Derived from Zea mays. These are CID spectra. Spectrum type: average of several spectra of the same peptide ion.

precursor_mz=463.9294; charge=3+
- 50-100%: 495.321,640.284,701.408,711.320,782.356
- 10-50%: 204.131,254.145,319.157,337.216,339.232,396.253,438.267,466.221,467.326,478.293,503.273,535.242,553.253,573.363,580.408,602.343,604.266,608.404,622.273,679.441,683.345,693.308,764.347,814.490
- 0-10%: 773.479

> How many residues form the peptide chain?
It has 14 residues.

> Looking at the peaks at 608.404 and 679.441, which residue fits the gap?
The residue matching the gap of 71.037 is alanine (A), residue mass 71.037.

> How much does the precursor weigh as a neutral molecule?
It is 1388.766 Da, since (m/z − 1.00728) × 3 gives that value.

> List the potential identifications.
1. KIPGVIAASSFDGK, probability 0.99

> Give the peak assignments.
204.131: y2
254.145: internal-PGV
319.157: y3
339.232: b3
396.253: b4
438.267: internal-PGVIA
466.221: y4
467.326: a5
478.293: b5-17
495.321: b5
535.242: y5-18
553.253: y5
580.408: a6
608.404: b6
622.273: y6-18
640.284: y6
679.441: b7
693.308: y7-18
711.320: y7
764.347: y8-18
782.356: y8